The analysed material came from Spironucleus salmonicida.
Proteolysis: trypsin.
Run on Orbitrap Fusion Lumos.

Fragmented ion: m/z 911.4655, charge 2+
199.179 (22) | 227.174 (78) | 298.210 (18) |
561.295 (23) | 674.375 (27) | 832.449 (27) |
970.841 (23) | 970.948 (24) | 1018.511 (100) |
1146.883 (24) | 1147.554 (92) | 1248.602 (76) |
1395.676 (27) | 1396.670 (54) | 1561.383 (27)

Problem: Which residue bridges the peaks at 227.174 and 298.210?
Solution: The separation is 71.036, consistent with alanine (A) at residue mass 71.037.

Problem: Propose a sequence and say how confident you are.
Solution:
* ILAEFTEADSALNTAQK, 99%

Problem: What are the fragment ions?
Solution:
a2 199.179
b2 227.174
b3 298.210
y5 561.295
y6 674.375
y8 832.449
y10 1018.511
y11 1147.554
y12 1248.602
y13 1395.676

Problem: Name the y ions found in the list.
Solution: y5, y6, y8, y10, y11, y12 and y13.

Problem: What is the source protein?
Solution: V-type proton ATPase subunit C (SS50377_19175, V6LCQ3), residues 118 to 134.

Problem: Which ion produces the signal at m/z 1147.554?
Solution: The m/z 1147.554 peak is y11, meaning the last 11 residues (EADSALNTAQK), charge 1+.

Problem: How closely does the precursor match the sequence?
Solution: That is an error of +0.5 ppm, since the calculated m/z is 911.4651.